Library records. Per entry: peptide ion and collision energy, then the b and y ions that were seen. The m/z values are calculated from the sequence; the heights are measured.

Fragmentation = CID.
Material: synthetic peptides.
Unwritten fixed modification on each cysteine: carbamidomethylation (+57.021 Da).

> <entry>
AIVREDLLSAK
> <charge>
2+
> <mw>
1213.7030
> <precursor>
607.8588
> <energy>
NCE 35
185.128 -> 20 (b2)
218.150 -> 130 (y2)
284.197 -> 10 (b3)
305.182 -> 340 (y3)
342.687 -> 20 (b6++)
399.229 -> 20 (b7++)
418.266 -> 110 (y4)
440.298 -> 60 (b4)
455.771 -> 20 (b8++)
466.264 -> 20 (y8++)
499.287 -> 60 (b9++)
515.798 -> 100 (y9++)
531.350 -> 640 (y5)
534.806 -> 20 (b10++)
569.341 -> 80 (b5)
572.340 -> 60 (y10++)
646.377 -> 70 (y6)
684.367 -> 1000 (b6)
775.420 -> 80 (y7)
797.452 -> 420 (b7)
910.536 -> 770 (b8)
931.521 -> 30 (y8)
997.568 -> 360 (b9)
1030.589 -> 40 (y9)
1068.605 -> 570 (b10)

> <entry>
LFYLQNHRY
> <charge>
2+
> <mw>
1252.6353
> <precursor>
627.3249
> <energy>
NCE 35
182.081 -> 34 (y1)
261.160 -> 276 (b2)
295.146 -> 1000 (y4++)
338.182 -> 155 (y2)
359.175 -> 17 (y5++)
415.717 -> 155 (y6++)
424.223 -> 638 (b3)
475.241 -> 172 (y3)
497.249 -> 845 (y7++)
537.307 -> 828 (b4)
570.783 -> 396 (y8++)
589.284 -> 414 (y4)
665.366 -> 34 (b5)
717.343 -> 535 (y5)
779.409 -> 34 (b6)
830.427 -> 862 (y6)
916.468 -> 138 (b7)
993.490 -> 362 (y7)
1072.569 -> 52 (b8)

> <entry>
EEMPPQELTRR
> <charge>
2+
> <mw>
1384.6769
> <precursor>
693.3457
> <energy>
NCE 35
259.092 -> 60 (b2)
331.220 -> 10 (y2)
390.133 -> 30 (b3)
432.268 -> 20 (y3)
450.257 -> 80 (y7++)
498.783 -> 530 (y8++)
545.352 -> 120 (y4)
564.303 -> 1000 (y9++)
584.238 -> 10 (b5)
606.290 -> 30 (b10++)
628.824 -> 720 (y10++)
674.394 -> 70 (y5)
712.297 -> 20 (b6)
802.453 -> 20 (y6)
841.340 -> 80 (b7)
899.506 -> 50 (y7)
954.424 -> 30 (b8)
996.559 -> 50 (y8)
1055.471 -> 10 (b9)
1127.599 -> 10 (y9)
1211.573 -> 190 (b10)
1256.642 -> 10 (y10)

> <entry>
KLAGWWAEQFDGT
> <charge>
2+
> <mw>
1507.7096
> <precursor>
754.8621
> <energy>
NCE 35
242.186 -> 30 (b2)
292.114 -> 20 (y3)
313.223 -> 90 (b3)
370.245 -> 50 (b4)
439.182 -> 120 (y4)
471.745 -> 10 (b8++)
535.775 -> 30 (b9++)
556.324 -> 610 (b5)
567.241 -> 230 (y5)
609.309 -> 130 (b10++)
666.822 -> 520 (b11++)
695.333 -> 1000 (b12++)
696.284 -> 410 (y6)
742.404 -> 250 (b6)
767.321 -> 90 (y7)
813.441 -> 390 (b7)
942.483 -> 490 (b8)
953.400 -> 450 (y8)
1070.542 -> 520 (b9)
1139.479 -> 50 (y9)
1196.501 -> 100 (y10)
1217.610 -> 350 (b10)
1267.538 -> 80 (y11)
1332.637 -> 110 (b11)
1389.659 -> 20 (b12)

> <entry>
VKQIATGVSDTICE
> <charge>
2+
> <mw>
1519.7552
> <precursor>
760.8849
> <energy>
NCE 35
228.171 -> 10 (b2)
308.091 -> 580 (y2)
356.229 -> 40 (b3)
399.248 -> 30 (b8++)
421.175 -> 50 (y3)
469.313 -> 230 (b4)
500.277 -> 20 (b10++)
522.223 -> 90 (y4)
540.350 -> 430 (b5)
550.801 -> 50 (b11++)
607.343 -> 50 (b12++)
637.250 -> 100 (y5)
641.398 -> 300 (b6)
687.358 -> 350 (b13++)
698.420 -> 200 (b7)
711.351 -> 110 (y13++)
724.282 -> 780 (y6)
797.488 -> 850 (b8)
823.350 -> 70 (y7)
880.372 -> 280 (y8)
884.520 -> 160 (b9)
981.419 -> 570 (y9)
999.547 -> 140 (b10)
1052.456 -> 410 (y10)
1100.595 -> 110 (b11)
1165.541 -> 60 (y11)
1213.679 -> 1000 (b12)
1293.599 -> 90 (y12)

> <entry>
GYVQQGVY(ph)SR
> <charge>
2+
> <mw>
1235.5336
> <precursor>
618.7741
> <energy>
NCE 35
221.092 -> 110 (b2)
262.151 -> 90 (y2)
320.160 -> 230 (b3)
331.139 -> 10 (y5++)
395.168 -> 10 (y6++)
448.219 -> 140 (b4)
459.197 -> 370 (y7++)
505.181 -> 720 (y3)
508.732 -> 590 (y8++)
576.278 -> 410 (b5)
590.263 -> 20 (y9++)
604.249 -> 130 (y4)
633.299 -> 40 (b6)
661.271 -> 1000 (y5)
732.367 -> 360 (b7)
789.329 -> 60 (y6)
917.388 -> 50 (y7)
975.397 -> 120 (b8)
1016.456 -> 50 (y8)
1062.429 -> 30 (b9)

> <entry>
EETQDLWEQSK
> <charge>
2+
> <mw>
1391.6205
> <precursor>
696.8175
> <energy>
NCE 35
234.145 -> 60 (y2)
259.092 -> 30 (b2)
339.166 -> 20 (y5++)
362.203 -> 120 (y3)
453.222 -> 20 (y7++)
488.199 -> 20 (b4)
491.246 -> 720 (y4)
517.251 -> 40 (y8++)
567.775 -> 230 (y9++)
603.226 -> 30 (b5)
632.296 -> 10 (y10++)
677.325 -> 1000 (y5)
716.310 -> 70 (b6)
790.409 -> 230 (y6)
902.389 -> 100 (b7)
905.436 -> 370 (y7)
1031.432 -> 60 (b8)
1033.495 -> 80 (y8)
1134.543 -> 150 (y9)
1159.490 -> 50 (b9)
1246.522 -> 20 (b10)

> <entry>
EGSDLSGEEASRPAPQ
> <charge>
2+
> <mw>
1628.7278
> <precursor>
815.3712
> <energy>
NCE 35
244.129 -> 380 (y2)
274.103 -> 10 (b3)
315.166 -> 10 (y3)
389.130 -> 20 (b4)
412.219 -> 540 (y4)
568.320 -> 580 (y5)
589.246 -> 140 (b6)
609.765 -> 20 (b12++)
646.268 -> 20 (b7)
655.352 -> 160 (y6)
658.292 -> 160 (b13++)
678.823 -> 30 (y13++)
693.810 -> 60 (b14++)
722.339 -> 20 (y14++)
726.389 -> 220 (y7)
742.337 -> 180 (b15++)
750.850 -> 30 (y15++)
775.310 -> 30 (b8)
1041.496 -> 910 (y10)
1062.422 -> 150 (b11)
1218.523 -> 1000 (b12)
1315.576 -> 10 (b13)
1356.639 -> 10 (y13)
1386.613 -> 660 (b14)

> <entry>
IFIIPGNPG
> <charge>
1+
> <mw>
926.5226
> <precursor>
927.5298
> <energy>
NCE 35
374.244 -> 50 (b3)
441.209 -> 1000 (y5)
487.328 -> 70 (b4)
554.293 -> 340 (y6)
584.381 -> 20 (b5)
641.402 -> 20 (b6)
667.377 -> 30 (y7)
755.445 -> 810 (b7)
852.498 -> 30 (b8)

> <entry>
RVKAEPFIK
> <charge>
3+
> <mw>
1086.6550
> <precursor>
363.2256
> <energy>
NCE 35
147.113 -> 203 (y1)
228.158 -> 165 (b4++)
252.663 -> 342 (y4++)
256.177 -> 165 (b2)
260.197 -> 76 (y2)
292.679 -> 253 (b5++)
317.184 -> 25 (y5++)
341.206 -> 114 (b6++)
352.703 -> 316 (y6++)
384.272 -> 316 (b3)
407.265 -> 114 (y3)
414.740 -> 570 (b7++)
416.750 -> 38 (y7++)
455.309 -> 101 (b4)
466.284 -> 38 (y8++)
471.282 -> 1000 (b8++)
504.318 -> 874 (y4)
584.352 -> 215 (b5)
633.361 -> 38 (y5)
704.398 -> 38 (y6)
828.473 -> 25 (b7)

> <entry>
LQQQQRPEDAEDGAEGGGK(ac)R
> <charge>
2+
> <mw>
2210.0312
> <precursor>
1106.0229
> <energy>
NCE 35
402.246 -> 10 (y3)
516.289 -> 180 (y5)
773.390 -> 1000 (y8)
782.427 -> 70 (b6)
793.364 -> 20 (y15++)
848.382 -> 10 (b15++)
879.480 -> 10 (b7)
888.417 -> 120 (y9)
985.452 -> 30 (y18++)
1008.522 -> 140 (b8)
1017.460 -> 30 (y10)
1088.497 -> 900 (y11)
1123.549 -> 760 (b9)
1194.586 -> 20 (b10)
1203.524 -> 100 (y12)
1323.629 -> 90 (b11)
1429.619 -> 150 (y14)
1438.656 -> 910 (b12)
1495.677 -> 10 (b13)
1566.714 -> 20 (b14)
1695.757 -> 120 (b15)
1866.821 -> 10 (b18)

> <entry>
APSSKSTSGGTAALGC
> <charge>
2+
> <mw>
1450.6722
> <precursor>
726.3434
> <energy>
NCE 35
236.070 -> 390 (y2)
256.129 -> 40 (b3)
343.161 -> 20 (b4)
349.154 -> 350 (y3)
402.198 -> 30 (b9++)
420.191 -> 180 (y4)
471.256 -> 230 (b5)
481.233 -> 20 (b11++)
491.228 -> 140 (y5)
516.751 -> 80 (b12++)
552.270 -> 220 (b13++)
555.266 -> 60 (y12++)
558.288 -> 120 (b6)
592.276 -> 70 (y6)
598.782 -> 30 (y13++)
608.812 -> 320 (b14++)
637.323 -> 210 (b15++)
642.298 -> 100 (y14++)
649.297 -> 80 (y7)
659.336 -> 240 (b7)
690.825 -> 310 (y15++)
706.319 -> 290 (y8)
746.368 -> 310 (b8)
793.351 -> 200 (y9)
803.389 -> 160 (b9)
860.411 -> 110 (b10)
894.399 -> 110 (y10)
961.458 -> 270 (b11)
981.431 -> 180 (y11)
1032.496 -> 530 (b12)
1103.533 -> 890 (b13)
1109.526 -> 60 (y12)
1196.558 -> 70 (y13)
1216.617 -> 1000 (b14)
1273.638 -> 320 (b15)
1283.590 -> 110 (y14)